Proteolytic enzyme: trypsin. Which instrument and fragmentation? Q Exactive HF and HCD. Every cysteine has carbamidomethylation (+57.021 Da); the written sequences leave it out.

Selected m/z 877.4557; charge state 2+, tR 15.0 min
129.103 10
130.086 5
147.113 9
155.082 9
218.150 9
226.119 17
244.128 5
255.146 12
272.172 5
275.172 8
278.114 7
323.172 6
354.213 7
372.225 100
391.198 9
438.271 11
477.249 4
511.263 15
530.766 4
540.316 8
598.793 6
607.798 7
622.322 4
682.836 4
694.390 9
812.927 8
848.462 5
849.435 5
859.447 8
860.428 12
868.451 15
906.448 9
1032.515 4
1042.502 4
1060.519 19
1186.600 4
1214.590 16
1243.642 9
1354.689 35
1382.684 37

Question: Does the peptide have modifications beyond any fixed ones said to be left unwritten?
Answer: None.

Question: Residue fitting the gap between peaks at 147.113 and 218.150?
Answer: The gap comes to 71.037. The residue that fits is alanine (A), residue mass 71.037.

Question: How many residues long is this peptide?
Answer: Number of residues: 20.

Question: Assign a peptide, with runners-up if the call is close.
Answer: EAGPRPPGSGPGPGPAPGAK [99%]

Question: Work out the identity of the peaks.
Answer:
- 129.103: y1-H2O
- 130.086: y1-NH3
- 147.113: y1
- 155.082: internal-GP
- 218.150: y2
- 226.119: internal-AGP
- 275.172: y3
- 323.172: internal-PGPA
- 354.213: y4-H2O
- 372.225: y4
- 477.249: internal-PGPGPA
- 511.263: b5
- 530.766: b12^2
- 540.316: y6
- 598.793: b14-H2O^2
- 607.798: b14^2
- 622.322: y15^2
- 682.836: b16-H2O^2
- 694.390: y8
- 812.927: y19^2
- 848.462: y10
- 868.451: precursor-H2O^2
- 906.448: b10
- 1032.515: y13-NH3
- 1042.502: b12-H2O
- 1060.519: b12
- 1186.600: a14
- 1214.590: b14
- 1243.642: y15
- 1354.689: a16
- 1382.684: b16

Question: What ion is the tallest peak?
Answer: Identity of m/z 372.225: y4 - the last 4 residues (PGAK), charge 1+.

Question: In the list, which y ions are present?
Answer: y1, y2, y3, y4, y6, y8, y10, y15 and y19.

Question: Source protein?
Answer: Zinc finger piccolo-type domain-containing protein (BSN, A0ABI7ZKT6), residues 402 to 421.

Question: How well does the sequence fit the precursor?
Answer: The theoretical value, m/z 877.4526, yields a relative error of +3.5 ppm.